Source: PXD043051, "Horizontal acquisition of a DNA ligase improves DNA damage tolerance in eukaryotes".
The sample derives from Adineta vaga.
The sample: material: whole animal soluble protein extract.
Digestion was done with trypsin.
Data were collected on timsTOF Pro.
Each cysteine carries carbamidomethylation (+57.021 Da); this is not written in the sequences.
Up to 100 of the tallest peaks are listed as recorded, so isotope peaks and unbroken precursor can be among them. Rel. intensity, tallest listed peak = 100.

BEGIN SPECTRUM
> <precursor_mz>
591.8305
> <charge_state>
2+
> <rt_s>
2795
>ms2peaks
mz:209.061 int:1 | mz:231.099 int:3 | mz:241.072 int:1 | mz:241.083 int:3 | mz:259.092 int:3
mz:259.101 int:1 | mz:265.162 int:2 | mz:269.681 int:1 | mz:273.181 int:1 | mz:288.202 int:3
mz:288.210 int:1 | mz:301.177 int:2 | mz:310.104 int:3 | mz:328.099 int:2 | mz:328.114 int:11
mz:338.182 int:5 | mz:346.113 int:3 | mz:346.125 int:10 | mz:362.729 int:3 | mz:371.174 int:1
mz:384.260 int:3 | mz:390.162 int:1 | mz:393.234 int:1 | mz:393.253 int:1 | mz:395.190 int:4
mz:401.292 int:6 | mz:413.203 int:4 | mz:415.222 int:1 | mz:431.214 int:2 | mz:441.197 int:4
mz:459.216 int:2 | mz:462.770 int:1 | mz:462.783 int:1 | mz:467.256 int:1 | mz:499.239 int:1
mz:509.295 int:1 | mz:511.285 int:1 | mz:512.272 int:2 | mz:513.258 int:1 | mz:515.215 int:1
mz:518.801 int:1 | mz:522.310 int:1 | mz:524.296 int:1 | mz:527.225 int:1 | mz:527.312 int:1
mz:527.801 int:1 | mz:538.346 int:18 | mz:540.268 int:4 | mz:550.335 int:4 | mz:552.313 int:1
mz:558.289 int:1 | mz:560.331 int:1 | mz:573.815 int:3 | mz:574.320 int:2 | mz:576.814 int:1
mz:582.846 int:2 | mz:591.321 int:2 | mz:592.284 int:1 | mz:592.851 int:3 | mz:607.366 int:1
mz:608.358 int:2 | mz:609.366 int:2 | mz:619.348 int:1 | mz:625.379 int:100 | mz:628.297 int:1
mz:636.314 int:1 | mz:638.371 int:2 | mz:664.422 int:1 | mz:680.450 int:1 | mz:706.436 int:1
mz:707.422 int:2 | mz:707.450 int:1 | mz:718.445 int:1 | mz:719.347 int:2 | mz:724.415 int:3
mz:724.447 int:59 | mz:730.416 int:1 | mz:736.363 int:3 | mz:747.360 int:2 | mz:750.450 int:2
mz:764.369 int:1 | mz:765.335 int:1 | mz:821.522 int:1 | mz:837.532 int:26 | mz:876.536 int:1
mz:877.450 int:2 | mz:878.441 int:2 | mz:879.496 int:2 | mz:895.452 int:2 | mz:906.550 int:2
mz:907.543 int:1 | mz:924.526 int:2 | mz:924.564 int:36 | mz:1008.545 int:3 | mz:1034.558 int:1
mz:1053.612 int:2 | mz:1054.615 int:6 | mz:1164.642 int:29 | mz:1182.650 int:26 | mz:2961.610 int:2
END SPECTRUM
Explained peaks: y2 +LR 288.202, y3 +L 401.292, y4 +H 538.346, y5 +S 625.379, y6 +V 724.447, y6++ 362.729, y7 +L 837.532, y8 +S 924.564, y8++ 462.783, y9 +E 1053.612, y9++ 527.312, b2 +EE 259.092, b3 +S 346.125, b4 +L 459.216, b8 895.452, b9 +L 1008.545, y3-NH3 384.260, y5-H2O 607.366, y5-NH3 608.358, y6-H2O 706.436, y6-NH3 707.422, y8-H2O 906.550, y9-NH3++ 518.801, b2-H2O 241.083, b3-H2O 328.114, b4-H2O 441.197, b5-H2O 540.268, b7-H2O 764.369, b8-H2O 877.450, a2 231.099, a4 431.214, precursor 1182.650, SHL internal 338.182
Sequences that fit:
* EESLVSHLLR | 99%
Molecular formula: C51H87N15O17
Monoisotopic mass: 1181.6404 Da
Cleavages seen: 9 of 9
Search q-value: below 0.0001
Neutral mass: 1181.646 Da
Order not fixed by the main ion series: none